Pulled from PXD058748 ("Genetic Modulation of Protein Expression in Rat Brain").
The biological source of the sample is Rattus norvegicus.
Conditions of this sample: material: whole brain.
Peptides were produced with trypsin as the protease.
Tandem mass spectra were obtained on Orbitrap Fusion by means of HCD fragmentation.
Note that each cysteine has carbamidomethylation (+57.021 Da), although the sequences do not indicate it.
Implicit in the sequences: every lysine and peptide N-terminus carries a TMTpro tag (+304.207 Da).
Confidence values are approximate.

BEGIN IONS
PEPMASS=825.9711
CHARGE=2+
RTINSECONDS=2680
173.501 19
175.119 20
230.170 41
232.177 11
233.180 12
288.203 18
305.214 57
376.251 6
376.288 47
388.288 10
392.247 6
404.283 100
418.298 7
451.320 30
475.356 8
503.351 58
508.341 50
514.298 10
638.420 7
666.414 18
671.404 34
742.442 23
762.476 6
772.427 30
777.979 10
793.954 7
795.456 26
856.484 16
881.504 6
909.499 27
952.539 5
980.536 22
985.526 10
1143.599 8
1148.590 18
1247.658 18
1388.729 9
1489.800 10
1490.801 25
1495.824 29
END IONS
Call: VVYENAYGK, confident, 99%
Mass error: +0.1 ppm
Explained intensity: 67%
Observed mass: 1649.928 Da
Order not fixed by the main ion series: none
Ions assigned: 451.32 -> y1; 508.34 -> y2; 671.40 -> y3; 742.44 -> y4; 856.48 -> y5; 985.53 -> y6; 1148.59 -> y7; 1247.66 -> y8; 404.28 -> b1; 503.35 -> b2; 666.41 -> b3; 795.46 -> b4; 909.50 -> b5; 980.54 -> b6; 1143.60 -> b7; 376.29 -> a1; 475.36 -> a2; 638.42 -> a3; 881.50 -> a5; 952.54 -> a6; 305.21 -> intact tag